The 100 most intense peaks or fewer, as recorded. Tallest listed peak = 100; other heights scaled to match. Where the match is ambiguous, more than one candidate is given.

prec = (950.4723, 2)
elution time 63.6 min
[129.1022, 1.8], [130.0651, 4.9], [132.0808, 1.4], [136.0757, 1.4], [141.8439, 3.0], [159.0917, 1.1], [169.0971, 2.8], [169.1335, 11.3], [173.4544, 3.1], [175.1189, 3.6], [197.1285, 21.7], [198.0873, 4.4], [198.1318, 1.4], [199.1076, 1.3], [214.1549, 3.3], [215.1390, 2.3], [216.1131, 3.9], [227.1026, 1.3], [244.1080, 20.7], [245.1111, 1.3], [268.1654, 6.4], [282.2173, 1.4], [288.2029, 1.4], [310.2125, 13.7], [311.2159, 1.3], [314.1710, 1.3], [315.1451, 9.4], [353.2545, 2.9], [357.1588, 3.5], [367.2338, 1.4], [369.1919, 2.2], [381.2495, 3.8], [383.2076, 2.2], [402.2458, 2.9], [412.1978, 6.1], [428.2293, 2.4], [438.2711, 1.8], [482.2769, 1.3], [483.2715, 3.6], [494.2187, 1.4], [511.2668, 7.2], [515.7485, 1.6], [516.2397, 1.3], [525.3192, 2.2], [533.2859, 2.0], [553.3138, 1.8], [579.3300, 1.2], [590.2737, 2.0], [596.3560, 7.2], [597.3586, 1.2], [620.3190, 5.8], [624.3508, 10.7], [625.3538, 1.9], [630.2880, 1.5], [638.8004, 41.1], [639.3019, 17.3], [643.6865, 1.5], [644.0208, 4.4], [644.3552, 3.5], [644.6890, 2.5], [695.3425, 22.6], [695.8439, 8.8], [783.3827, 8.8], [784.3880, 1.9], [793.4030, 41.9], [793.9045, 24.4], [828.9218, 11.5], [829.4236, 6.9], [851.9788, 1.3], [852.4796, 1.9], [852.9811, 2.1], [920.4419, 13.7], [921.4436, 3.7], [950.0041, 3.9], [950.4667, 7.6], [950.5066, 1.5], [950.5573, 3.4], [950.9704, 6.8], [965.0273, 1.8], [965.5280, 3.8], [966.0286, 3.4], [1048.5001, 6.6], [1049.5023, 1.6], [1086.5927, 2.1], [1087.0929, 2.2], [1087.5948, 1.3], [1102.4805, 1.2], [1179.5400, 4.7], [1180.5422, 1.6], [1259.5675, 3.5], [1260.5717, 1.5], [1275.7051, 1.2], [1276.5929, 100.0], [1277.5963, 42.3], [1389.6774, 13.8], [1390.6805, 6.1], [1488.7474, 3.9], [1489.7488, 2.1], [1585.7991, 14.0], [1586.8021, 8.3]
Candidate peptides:
1. GWAPVLPMQHYSMGGIR [confident, 99%]
Modified residues: none | Monoisotopic mass: 1898.9284 Da | Matched intensity: 87% | Cleavages seen: 14 of 16 | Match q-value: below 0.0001 | Protein: Fumarate reductase flavoprotein subunit (frdA, A0AA86AJI6) | Position in protein: 364-380 | Species: Sulfurospirillum multivorans | Measured neutral mass: 1898.930 Da
Fragment annotation: 136.0757 is imm. Y, 159.0917 is imm. W, 169.0971 is int(AP), 169.1335 is int(PV-CO), 175.1189 is y(1), 197.1285 is int(PV), 198.1318 is int(PV)+i, 216.1131 is a(2), 244.1080 is b(2), 245.1111 is b(2)+i, 268.1654 is int(APV), 288.2029 is y(2), 310.2125 is int(PVL), 311.2159 is int(PVL)+i, 315.1451 is b(3), 357.1588 is int(PMQ), 381.2495 is int(APVL), 402.2458 is y(4), 412.1978 is b(4), 483.2715 is a(5), 494.2187 is int(PMQH), 511.2668 is b(5), 515.7485 is y(9)-H2O^2, 516.2397 is y(9)-NH3^2, 533.2859 is y(5), 590.2737 is y(10)^2, 596.3560 is a(6), 597.3586 is a(6)+i, 620.3190 is y(6), 624.3508 is b(6), 625.3538 is b(6)+i, 630.2880 is y(11)-NH3^2, 638.8004 is y(11)^2, 639.3019 is y(11)^2+i, 695.3425 is y(12)^2, 695.8439 is y(12)^2+i, 783.3827 is y(7), 784.3880 is y(7)+i, 793.4030 is y(14)^2, 793.9045 is y(14)^2+i, 828.9218 is y(15)^2, 829.4236 is y(15)^2+i, 920.4419 is y(8), 921.4436 is y(8)+i, 950.4667 is p^2, 950.9704 is p^2+i, 1048.5001 is y(9), 1049.5023 is y(9)+i, 1179.5400 is y(10), 1180.5422 is y(10)+i, 1259.5675 is y(11)-NH3, 1260.5717 is y(11)-NH3+i, 1276.5929 is y(11), 1277.5963 is y(11)+i, 1389.6774 is y(12), 1390.6805 is y(12)+i, 1488.7474 is y(13), 1489.7488 is y(13)+i, 1585.7991 is y(14), 1586.8021 is y(14)+i

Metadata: The study's record names Sulfurospirillum multivorans and Sulfurospirillum cavolei NBRC 109482. The sample: material: cells; extract: crude extract, short SDS gel cleanup. Protease for the digest: trypsin. MS/MS on Orbitrap Fusion, fragmentation by HCD.